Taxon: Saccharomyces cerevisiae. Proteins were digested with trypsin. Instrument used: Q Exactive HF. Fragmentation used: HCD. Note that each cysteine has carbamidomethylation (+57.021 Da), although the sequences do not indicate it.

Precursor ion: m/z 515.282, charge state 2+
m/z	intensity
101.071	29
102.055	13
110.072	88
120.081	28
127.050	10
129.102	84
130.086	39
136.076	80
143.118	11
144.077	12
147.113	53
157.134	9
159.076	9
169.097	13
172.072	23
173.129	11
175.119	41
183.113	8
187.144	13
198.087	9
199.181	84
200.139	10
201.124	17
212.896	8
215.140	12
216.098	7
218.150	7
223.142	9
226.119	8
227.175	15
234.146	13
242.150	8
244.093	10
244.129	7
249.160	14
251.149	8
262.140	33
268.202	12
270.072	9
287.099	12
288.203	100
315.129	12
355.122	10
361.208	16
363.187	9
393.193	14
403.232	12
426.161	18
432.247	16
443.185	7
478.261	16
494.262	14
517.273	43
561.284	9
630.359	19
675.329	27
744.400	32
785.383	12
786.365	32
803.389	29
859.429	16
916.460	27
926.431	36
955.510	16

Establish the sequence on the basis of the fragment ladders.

Precursor m/z 515.282, charge 2+, neutral mass 1028.549 Da.

y ions read from the C-terminal end; the starting point is water plus a proton (19.018):
y1 147.113: +128.095 = K
y2 262.140: +115.027 = D
y3 361.208: +99.068 = V
y4 432.247: +71.039 = A
y5 561.284: +129.037 = E
y6 675.329: +114.045 = N
y7 803.389: +128.060 = Q
The last y ion falls 226.17 short of MH+, which corresponds to a gap consistent with L/I + L/I

That gives [226.17 Da]QNEAVDK; these steps do not settle the rest.

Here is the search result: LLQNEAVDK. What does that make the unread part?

The gap of 226.17 is LL, calculated 226.168.
Total: 1028.550 Da calculated, 1028.549 Da from the precursor.

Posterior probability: 99%
Peak labels: y1-H2O at 129.102; a2 at 199.181; y1 at 147.113; y1-NH3 at 130.086; y2 at 262.140; y7-NH3 at 786.365; y7 at 803.389; immonium Q at 101.071; y6 at 675.329; y4 at 432.247; y3 at 361.208; b2 at 227.175; y7-H2O²⁺ at 393.193; immonium E at 102.055; internal-NEA at 315.129; y7-H2O at 785.383; y5 at 561.284; internal-QNEA at 443.185; y2-H2O at 244.129
Probably mixed in: NGDNINDIR, 2+, precursor 515.75. Ions: b2 at 172.072; y1 at 175.119; b3 at 287.099; y2 at 288.203; y3 at 403.232; y4 at 517.273; y5 at 630.359; y6 at 744.400; y7 at 859.429